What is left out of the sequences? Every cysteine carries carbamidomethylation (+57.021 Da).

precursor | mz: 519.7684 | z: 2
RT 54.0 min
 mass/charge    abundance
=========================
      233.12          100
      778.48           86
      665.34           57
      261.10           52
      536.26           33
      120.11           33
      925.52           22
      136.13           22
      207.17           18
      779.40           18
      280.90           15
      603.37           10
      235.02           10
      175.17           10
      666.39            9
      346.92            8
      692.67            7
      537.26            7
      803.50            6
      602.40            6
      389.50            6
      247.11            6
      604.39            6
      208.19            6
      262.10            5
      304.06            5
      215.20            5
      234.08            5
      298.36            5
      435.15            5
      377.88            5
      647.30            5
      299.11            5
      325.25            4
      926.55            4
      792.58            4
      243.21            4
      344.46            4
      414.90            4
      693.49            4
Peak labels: 233.12 (a2), 778.48 (y6), 665.34 (y5), 261.10 (b2), 536.26 (y4), 120.11 (F immonium), 925.52 (y7), 779.40 (y6 isotope), 175.17 (y1), 666.39 (y5 isotope), 537.26 (y4 isotope), 604.39 (b5), 304.06 (y2), 435.15 (y3), 647.30 (y5-18), 926.55 (y7 isotope), 243.21 (b2-18)
Candidates: {"IFLETMER": "confident"}
PTMs: none | Monoisotopic mass: 1037.5216 Da | Backbone bonds with an ion: 7 of 7 | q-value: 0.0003 | Measured neutral mass: 1037.522 Da

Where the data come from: organism=Methylorubrum extorquens PA1. Experimental condition: strain: PA1; material: bacterial cells. The peptides come from proteins digested with trypsin. Spectra from Orbitrap Fusion, fragmentation method HCD. The fragment scans are low resolution (about ±0.5 m/z).